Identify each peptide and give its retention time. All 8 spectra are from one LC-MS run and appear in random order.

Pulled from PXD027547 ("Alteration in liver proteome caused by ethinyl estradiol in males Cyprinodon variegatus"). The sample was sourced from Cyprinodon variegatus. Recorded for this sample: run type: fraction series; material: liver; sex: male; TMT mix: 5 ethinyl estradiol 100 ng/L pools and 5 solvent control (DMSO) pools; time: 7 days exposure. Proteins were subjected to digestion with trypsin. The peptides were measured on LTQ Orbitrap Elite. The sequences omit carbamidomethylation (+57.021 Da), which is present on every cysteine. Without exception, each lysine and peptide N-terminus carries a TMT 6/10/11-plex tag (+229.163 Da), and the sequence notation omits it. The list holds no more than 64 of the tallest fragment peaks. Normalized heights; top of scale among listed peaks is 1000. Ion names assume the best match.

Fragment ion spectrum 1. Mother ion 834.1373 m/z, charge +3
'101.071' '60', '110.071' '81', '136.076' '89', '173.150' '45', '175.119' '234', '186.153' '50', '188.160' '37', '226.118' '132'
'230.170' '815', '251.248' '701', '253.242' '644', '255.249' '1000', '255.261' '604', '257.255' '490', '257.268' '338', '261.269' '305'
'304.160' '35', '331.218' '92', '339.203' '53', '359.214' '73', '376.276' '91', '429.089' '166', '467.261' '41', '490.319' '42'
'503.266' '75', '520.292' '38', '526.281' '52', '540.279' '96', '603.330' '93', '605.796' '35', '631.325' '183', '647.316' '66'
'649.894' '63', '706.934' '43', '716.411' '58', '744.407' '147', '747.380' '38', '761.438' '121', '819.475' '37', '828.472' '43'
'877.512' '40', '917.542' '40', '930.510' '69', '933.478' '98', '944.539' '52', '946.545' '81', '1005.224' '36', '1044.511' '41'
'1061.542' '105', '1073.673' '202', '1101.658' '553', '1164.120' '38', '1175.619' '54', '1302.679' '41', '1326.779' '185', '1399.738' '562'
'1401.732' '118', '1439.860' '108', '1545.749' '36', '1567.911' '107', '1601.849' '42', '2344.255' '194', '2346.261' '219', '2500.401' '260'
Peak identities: 175.119 [y1 +R] | 304.160 [y2 +E] | 747.380 [y6] | 933.478 [y8 +SV] | 1061.542 [y9 +Q] | 1302.679 [y11 +QI] | 1399.738 [y12 +P] | 359.214 [b1 +E] | 503.266 [b3 +GS] | 631.325 [b4 +Q] | 744.407 [b5 +L] | 1101.658 [b6 +K] | 1326.779 [b8 +PQ] | 1439.860 [b9 +I] | 1567.911 [b10 +Q] | 877.512 [b12^2+ +SV] | 1044.511 [y9-NH3] | 819.475 [b11-NH3^2+] | 331.218 [a1] | 603.330 [a4] | 716.411 [a5] | 1073.673 [a6] | 2500.401 [precursor] | 339.203 [int. PQI] | 467.261 [int. PQIQ] | 101.071 [imm Q] | 230.170 [tag ion]
Best candidate: EGSQLKPQIQSVQMAIER (prob. 0.99)
RT: 113.8 min

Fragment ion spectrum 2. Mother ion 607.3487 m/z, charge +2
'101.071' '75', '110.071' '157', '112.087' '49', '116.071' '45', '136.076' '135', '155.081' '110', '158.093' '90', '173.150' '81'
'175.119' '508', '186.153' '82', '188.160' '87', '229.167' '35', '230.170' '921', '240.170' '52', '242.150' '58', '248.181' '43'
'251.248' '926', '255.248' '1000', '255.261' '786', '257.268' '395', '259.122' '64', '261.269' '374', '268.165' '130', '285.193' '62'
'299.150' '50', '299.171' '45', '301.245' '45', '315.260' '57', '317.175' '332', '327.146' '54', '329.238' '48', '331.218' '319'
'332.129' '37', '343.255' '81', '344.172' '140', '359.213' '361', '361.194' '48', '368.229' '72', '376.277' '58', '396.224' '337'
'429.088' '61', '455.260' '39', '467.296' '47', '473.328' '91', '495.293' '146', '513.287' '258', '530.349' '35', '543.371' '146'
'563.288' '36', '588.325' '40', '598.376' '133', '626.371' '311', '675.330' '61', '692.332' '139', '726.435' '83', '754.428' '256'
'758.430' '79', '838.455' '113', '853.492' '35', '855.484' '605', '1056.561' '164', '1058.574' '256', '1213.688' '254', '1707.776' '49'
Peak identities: 175.119 [y1 +R] | 361.194 [y2 +W] | 588.325 [y4 +QV] | 758.430 [y6 +GL] | 855.484 [y7 +P] | 359.213 [b1 +E] | 513.287 [b3 +PG] | 626.371 [b4 +L] | 754.428 [b5 +Q] | 853.492 [b6 +V] | 158.093 [y1-NH3] | 344.172 [y2-NH3] | 838.455 [y7-NH3] | 331.218 [a1] | 598.376 [a4] | 726.435 [a5] | 1213.688 [precursor] | 268.165 [int. PGL] | 299.171 [int. GLQ] | 396.224 [int. PGLQ] | 495.293 [int. PGLQV] | 101.071 [imm Q] | 112.087 [imm R-NH3] | 230.170 [tag ion]
Best candidate: EPGLQVWR (prob. 0.99)
RT: 100.5 min

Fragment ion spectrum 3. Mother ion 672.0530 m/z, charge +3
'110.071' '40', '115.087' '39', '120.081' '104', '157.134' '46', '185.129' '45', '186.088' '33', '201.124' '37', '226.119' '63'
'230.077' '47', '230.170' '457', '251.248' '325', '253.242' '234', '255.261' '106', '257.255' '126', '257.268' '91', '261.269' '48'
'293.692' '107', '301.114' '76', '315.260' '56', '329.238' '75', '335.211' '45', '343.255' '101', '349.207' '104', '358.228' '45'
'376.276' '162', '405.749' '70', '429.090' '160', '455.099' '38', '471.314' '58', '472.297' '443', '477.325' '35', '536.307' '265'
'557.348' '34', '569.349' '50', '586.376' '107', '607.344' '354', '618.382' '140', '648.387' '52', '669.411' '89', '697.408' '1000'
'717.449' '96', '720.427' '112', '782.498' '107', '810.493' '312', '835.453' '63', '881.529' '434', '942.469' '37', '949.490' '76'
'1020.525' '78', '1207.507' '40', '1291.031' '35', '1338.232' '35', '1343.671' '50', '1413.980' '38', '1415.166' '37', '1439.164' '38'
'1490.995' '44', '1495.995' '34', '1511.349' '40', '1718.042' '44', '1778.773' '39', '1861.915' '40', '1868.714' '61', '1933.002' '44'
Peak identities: 376.276 [y1 +K] | 536.307 [y2 +C] | 607.344 [y3 +A] | 720.427 [y4 +L] | 835.453 [y5 +D] | 949.490 [y6 +N] | 1020.525 [y7 +A] | 343.255 [b1 +L] | 472.297 [b2 +E] | 569.349 [b3 +P] | 697.408 [b4 +Q] | 810.493 [b5 +I] | 881.529 [b6 +A] | 315.260 [a1] | 669.411 [a4] | 782.498 [a5] | 157.134 [int. IA-CO] | 185.129 [int. IA] | 186.088 [int. AN] | 226.119 [int. PQ] | 230.077 [int. ND] | 301.114 [int. AND] | 230.170 [tag ion]
Best candidate: LEPQIAIANDLACK (prob. 0.99)
RT: 141.6 min

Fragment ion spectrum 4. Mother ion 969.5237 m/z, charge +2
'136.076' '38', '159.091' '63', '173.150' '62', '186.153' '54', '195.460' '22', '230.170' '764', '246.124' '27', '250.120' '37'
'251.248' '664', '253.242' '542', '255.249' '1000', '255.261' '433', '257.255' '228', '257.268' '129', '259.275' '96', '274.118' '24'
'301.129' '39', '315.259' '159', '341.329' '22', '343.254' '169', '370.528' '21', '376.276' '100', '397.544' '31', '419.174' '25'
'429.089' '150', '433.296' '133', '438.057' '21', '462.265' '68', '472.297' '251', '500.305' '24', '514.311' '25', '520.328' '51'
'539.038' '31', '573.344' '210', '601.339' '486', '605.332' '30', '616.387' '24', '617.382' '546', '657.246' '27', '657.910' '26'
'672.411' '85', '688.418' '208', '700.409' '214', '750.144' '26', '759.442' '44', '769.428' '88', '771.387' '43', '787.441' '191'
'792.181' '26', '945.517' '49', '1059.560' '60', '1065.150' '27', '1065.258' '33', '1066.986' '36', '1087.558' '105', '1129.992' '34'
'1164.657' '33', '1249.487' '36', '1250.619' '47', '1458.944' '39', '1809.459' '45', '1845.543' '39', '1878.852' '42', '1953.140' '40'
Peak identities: 376.276 [y1 +K] | 433.296 [y2 +G] | 520.328 [y3 +S] | 617.382 [y4 +P] | 688.418 [y5 +A] | 343.254 [b1 +I] | 472.297 [b2 +E] | 601.339 [b3 +E] | 700.409 [b4 +V] | 787.441 [b5 +S] | 1087.558 [b7 +WN] | 1250.619 [b8 +Y] | 769.428 [b5-H2O] | 315.259 [a1] | 573.344 [a3] | 672.411 [a4] | 759.442 [a5] | 1059.560 [a7] | 136.076 [imm Y] | 159.091 [imm W] | 230.170 [tag ion]
Best candidate: IEEVSWNYAPSGK (prob. 0.99)
RT: 126.1 min

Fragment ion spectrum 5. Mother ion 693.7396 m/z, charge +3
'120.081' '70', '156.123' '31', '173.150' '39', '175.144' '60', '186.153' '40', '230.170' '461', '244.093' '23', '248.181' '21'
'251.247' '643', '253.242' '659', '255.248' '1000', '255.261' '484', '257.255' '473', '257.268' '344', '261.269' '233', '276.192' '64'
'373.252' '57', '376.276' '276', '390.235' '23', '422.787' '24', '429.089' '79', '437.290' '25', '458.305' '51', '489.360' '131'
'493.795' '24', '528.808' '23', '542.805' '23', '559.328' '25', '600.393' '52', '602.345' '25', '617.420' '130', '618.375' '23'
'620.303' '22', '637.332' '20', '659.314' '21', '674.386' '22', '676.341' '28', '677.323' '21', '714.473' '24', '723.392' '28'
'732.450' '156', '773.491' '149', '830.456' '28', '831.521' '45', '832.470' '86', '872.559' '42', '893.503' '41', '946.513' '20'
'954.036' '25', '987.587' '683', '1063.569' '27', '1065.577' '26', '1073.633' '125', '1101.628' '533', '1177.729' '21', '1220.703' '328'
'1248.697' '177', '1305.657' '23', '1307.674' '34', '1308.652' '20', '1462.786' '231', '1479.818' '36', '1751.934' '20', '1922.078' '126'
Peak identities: 376.276 [y1 +K] | 489.360 [y2 +L] | 617.420 [y3 +Q] | 732.450 [y4 +D] | 831.521 [y5 +V] | 773.491 [b3 +GKE] | 872.559 [b4 +V] | 987.587 [b5 +D] | 1101.628 [b6 +N] | 1248.697 [b7 +F] | 674.386 [b8^2+ +V] | 1462.786 [b9 +D] | 600.393 [y3-NH3] | 542.805 [b6-NH3^2+] | 723.392 [b9-NH3^2+] | 1073.633 [a6] | 1220.703 [a7] | 120.081 [imm F] | 230.170 [tag ion]
Best candidate: GKEVDNFVDQLK (prob. 0.99)
RT: 115.6 min

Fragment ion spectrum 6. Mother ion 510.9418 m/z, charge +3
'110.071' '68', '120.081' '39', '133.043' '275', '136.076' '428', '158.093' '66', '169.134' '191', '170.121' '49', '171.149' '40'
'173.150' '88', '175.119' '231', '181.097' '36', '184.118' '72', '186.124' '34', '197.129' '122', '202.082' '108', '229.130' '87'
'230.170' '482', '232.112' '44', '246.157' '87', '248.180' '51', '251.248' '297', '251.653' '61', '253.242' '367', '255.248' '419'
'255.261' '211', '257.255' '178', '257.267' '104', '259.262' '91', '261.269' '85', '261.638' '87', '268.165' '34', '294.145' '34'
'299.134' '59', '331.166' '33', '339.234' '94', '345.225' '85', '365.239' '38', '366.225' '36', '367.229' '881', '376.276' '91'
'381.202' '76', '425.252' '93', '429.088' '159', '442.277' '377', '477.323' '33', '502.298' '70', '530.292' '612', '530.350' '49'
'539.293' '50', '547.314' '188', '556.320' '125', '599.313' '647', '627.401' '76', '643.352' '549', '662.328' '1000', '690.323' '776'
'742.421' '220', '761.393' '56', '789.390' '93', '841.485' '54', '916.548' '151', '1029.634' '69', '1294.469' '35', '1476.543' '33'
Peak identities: 175.119 [y1 +R] | 246.157 [y2 +A] | 345.225 [y3 +V] | 442.277 [y4 +P] | 556.320 [y5 +N] | 643.352 [y6 +S] | 742.421 [y7 +V] | 841.485 [y8 +V] | 367.229 [b1 +H] | 184.118 [b1^2+] | 530.292 [b2 +Y] | 690.323 [b3 +C] | 789.390 [b4 +V] | 158.093 [y1-NH3] | 229.130 [y2-NH3] | 425.252 [y4-NH3] | 539.293 [y5-NH3] | 339.234 [a1] | 502.298 [a2] | 662.328 [a3] | 761.393 [a4] | 169.134 [int. PV-CO] | 197.129 [int. PV] | 202.082 [int. SN] | 268.165 [int. PVA] | 299.134 [int. SNP] | 110.071 [imm H] | 133.043 [imm C(cam)] | 136.076 [imm Y] | 230.170 [tag ion]
Best candidate: HYCVVSNPVAR (prob. 0.99)
RT: 64.3 min

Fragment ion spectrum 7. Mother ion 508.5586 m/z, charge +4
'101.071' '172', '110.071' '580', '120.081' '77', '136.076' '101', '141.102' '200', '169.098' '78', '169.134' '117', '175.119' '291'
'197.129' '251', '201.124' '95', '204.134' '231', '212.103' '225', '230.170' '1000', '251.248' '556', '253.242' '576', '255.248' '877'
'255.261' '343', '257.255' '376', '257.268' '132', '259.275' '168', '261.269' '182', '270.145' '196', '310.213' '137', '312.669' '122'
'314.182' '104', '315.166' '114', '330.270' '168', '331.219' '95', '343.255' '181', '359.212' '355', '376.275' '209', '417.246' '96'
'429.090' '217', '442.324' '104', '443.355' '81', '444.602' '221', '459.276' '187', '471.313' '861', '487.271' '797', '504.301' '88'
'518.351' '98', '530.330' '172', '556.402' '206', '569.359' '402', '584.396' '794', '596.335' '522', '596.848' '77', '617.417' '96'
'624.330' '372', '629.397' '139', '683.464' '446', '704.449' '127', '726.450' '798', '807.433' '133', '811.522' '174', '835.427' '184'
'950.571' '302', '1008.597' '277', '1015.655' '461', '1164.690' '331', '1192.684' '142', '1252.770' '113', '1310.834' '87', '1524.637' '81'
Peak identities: 175.119 [y1 +R] | 417.246 [y3 +IE] | 530.330 [y4 +I] | 629.397 [y5 +V] | 726.450 [y6 +P] | 1310.834 [y9 +NKI] | 704.449 [y10^2+ +P] | 359.212 [b1 +E] | 487.271 [b2 +Q] | 624.330 [b3 +H] | 312.669 [b3^2+] | 835.427 [b5 +PN] | 1192.684 [b6 +K] | 596.848 [b6^2+] | 331.219 [a1] | 459.276 [a2] | 596.335 [a3] | 807.433 [a5] | 1164.690 [a6] | 504.301 [precursor-NH3^4+] | 310.213 [int. IPV] | 569.359 [int. PNK] | 101.071 [imm Q] | 110.071 [imm H] | 230.170 [tag ion]
Best candidate: EQHPNKIPVIIER (prob. 0.99)
RT: 77.5 min

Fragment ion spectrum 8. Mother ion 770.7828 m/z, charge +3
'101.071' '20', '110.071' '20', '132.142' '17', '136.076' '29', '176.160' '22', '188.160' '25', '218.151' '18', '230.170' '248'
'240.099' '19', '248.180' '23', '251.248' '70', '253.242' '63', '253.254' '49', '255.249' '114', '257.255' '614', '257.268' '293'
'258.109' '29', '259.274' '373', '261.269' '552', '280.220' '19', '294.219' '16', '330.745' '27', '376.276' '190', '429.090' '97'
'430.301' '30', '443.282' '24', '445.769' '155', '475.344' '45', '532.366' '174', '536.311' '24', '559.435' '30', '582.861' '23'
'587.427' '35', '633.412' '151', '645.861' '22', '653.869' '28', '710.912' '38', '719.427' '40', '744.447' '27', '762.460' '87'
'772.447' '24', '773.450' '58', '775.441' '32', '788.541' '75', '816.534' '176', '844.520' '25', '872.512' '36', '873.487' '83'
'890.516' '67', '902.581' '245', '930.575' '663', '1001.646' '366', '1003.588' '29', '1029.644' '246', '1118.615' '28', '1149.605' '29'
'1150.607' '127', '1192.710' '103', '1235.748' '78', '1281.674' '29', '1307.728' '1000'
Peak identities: 376.276 [y1 +K] | 475.344 [y2 +V] | 532.366 [y3 +G] | 633.412 [y4 +T] | 762.460 [y5 +E] | 890.516 [y6 +Q] | 1003.588 [y7 +L] | 1118.615 [y8 +D] | 587.427 [b1 +K] | 294.219 [b1^2+] | 816.534 [b3 +TQ] | 930.575 [b4 +N] | 1029.644 [b5 +V] | 1192.710 [b6 +Y] | 1307.728 [b7 +D] | 710.912 [b8^2+ +L] | 744.447 [y5-H2O] | 872.512 [y6-H2O] | 873.487 [y6-NH3] | 645.861 [b7-NH3^2+] | 559.435 [a1] | 788.541 [a3] | 902.581 [a4] | 1001.646 [a5] | 240.099 [int. QE-H2O] | 258.109 [int. QE] | 101.071 [imm Q] | 136.076 [imm Y] | 230.170 [tag ion]
Best candidate: KTQNVYDLQETGVK (prob. 0.99)
RT: 89.4 min